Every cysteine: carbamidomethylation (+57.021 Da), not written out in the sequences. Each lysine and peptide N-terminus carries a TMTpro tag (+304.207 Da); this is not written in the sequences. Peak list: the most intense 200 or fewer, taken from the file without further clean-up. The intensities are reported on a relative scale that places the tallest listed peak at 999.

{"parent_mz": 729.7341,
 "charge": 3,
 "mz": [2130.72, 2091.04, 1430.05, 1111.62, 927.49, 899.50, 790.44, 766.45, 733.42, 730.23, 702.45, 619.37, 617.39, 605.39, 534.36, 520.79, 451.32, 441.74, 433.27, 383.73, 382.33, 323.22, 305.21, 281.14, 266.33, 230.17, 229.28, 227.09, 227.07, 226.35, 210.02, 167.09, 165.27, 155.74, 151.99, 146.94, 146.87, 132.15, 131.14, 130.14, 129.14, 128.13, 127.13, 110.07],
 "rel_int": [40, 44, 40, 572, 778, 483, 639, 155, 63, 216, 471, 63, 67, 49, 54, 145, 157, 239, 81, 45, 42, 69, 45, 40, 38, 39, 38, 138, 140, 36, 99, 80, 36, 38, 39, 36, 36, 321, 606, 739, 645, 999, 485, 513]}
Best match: QVSNGHIAYFPAM[Oxidation]K, 0.99
PTMs: oxidation on M13; Formula: C87[13C]14H157N21[15N]4O26S; Calculated monoisotopic mass: 2186.1803 Da; Matched intensity: 84%; Backbone bonds with an ion: 9 of 13; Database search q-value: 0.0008; Source protein: Nck-associated protein 1 (Nckap1, P55161); Residues: 799-812; Protein's organism: Rattus norvegicus; Neutral mass: 2186.180 Da; Residues whose order the peaks leave open: V2-S3, Y9-F10, P11-M13
Marked peaks:
y1 451.32
y4 766.45
y4^2 383.73
b1 433.27
b3 619.37
b4 733.42
b5 790.44
b6 927.49
b7^2 520.79
b8 1111.62
y2-CH4SO 534.36
y3-CH4SO 605.39
y4-CH4SO 702.45
a6 899.50
imm(H) 110.07
intact tag 305.21
reporter 127.13
reporter 128.13
reporter 129.14
reporter 130.14
reporter 131.14
reporter 132.15

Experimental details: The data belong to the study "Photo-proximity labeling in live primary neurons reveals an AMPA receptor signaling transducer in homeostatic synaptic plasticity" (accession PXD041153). Sample source (organism): Rattus norvegicus. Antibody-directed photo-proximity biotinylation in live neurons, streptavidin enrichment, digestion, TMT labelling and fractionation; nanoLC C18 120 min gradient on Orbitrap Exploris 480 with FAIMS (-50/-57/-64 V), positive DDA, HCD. The sample: material: primary neurons. Digestion was done with trypsin. Acquired on Orbitrap Exploris 480. Note that fragments of known charge are reported as if singly charged.